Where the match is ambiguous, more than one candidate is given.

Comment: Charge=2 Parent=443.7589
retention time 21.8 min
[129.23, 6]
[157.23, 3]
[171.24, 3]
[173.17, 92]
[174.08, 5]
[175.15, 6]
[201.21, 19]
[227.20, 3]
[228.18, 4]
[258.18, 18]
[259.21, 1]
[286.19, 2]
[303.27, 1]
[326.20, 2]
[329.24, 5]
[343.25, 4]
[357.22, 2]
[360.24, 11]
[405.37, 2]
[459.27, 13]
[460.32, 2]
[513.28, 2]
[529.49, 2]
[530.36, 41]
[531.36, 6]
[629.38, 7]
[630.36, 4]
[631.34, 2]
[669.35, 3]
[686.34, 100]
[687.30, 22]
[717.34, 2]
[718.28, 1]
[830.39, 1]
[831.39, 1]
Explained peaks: 175.15 (y1 +R), 303.27 (y2 +Q), 360.24 (y3 +G), 459.27 (y4 +V), 530.36 (y5 +A), 629.38 (y6 +V), 686.34 (y7 +G), 201.21 (b2 +SI), 258.18 (b3 +G), 357.22 (b4 +V), 157.23 (y1-18), 343.25 (y3-17), 669.35 (y7-17), 173.17 (a2), 329.24 (a4), 460.32 (y4 iso1), 531.36 (y5 iso1), 630.36 (y6 iso1), 687.30 (y7 iso1)
Match: SIGVAVGQR 99%
Modifications: none
Molecular formula: C37H67N13O12
Error: +0.0 ppm
Matched intensity: 90%
Backbone bonds with an ion: 7 of 8
Residues the ladder does not order: S1-I2

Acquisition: Proteins were proteolysed with trypsin. Instrument: Orbitrap Fusion, HCD. Low-resolution MS/MS; allow 0.5 m/z on fragment masses.